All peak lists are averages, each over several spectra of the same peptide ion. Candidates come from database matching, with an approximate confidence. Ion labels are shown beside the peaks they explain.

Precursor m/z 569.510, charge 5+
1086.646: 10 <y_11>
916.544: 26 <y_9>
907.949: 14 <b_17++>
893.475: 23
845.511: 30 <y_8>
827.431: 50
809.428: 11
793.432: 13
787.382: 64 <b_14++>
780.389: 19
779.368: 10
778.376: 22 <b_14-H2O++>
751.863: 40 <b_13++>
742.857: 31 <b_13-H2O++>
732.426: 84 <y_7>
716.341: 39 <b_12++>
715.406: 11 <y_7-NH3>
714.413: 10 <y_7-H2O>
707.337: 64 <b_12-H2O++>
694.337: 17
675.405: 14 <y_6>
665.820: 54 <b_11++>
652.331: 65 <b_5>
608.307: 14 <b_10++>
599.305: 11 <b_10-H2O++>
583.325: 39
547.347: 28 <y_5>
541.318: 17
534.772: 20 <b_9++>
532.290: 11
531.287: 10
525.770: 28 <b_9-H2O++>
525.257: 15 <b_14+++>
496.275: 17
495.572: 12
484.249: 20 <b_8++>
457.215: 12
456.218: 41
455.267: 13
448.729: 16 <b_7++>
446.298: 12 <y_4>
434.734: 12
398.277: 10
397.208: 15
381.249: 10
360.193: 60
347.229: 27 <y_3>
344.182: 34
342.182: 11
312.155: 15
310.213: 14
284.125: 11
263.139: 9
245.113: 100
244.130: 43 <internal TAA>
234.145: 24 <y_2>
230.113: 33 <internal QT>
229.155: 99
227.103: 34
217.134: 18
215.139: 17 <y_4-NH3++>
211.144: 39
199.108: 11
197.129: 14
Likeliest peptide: RNPFHPFATFDTAALAGLALGQTVLSK (99%)
Molecular formula: C131H203N35O36; Calculated mass: 2842.5130 Da; Matched intensity: 52%; Cleavages seen: 19 of 26

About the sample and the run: The analysed material came from Escherichia coli. Precursors were fragmented using HCD.